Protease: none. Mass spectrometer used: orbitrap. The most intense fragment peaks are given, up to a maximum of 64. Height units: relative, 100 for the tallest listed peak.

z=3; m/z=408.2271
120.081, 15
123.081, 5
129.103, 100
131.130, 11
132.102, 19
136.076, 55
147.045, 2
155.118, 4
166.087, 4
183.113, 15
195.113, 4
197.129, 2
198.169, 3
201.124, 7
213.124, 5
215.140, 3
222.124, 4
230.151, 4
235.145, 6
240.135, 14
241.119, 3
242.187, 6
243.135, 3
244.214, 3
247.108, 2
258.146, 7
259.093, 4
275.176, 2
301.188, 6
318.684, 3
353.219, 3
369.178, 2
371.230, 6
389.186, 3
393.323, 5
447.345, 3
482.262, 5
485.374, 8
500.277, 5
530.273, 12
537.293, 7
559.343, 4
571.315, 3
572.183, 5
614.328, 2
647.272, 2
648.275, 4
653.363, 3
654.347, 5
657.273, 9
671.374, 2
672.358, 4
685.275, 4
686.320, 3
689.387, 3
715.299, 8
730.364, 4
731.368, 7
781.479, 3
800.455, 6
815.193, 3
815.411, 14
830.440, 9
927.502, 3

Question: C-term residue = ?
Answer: L/I, leucine or isoleucine.

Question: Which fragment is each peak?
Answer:
132.102,y(1)
136.076,immonium Y
230.151,a(2)
240.135,b(2)-H2O
241.119,b(2)-NH3
258.146,b(2)
301.188,int. ATK
353.219,b(3)-H2O
371.230,b(3)
482.262,b(4)-H2O
500.277,b(4)
571.315,b(5)
654.347,b(6)-H2O
672.358,b(6)
800.455,b(7)

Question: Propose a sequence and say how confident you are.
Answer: KELEATKQYL - 99%

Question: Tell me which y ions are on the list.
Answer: y1.

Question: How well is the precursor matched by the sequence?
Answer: Since the calculated m/z is 408.2274, the error works out to -0.8 ppm.

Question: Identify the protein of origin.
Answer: Kinesin-like protein KIF26B (KIF26B, Q2KJY2), residues 2040 to 2049.

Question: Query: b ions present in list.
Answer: b2, b3, b4, b5, b6 and b7.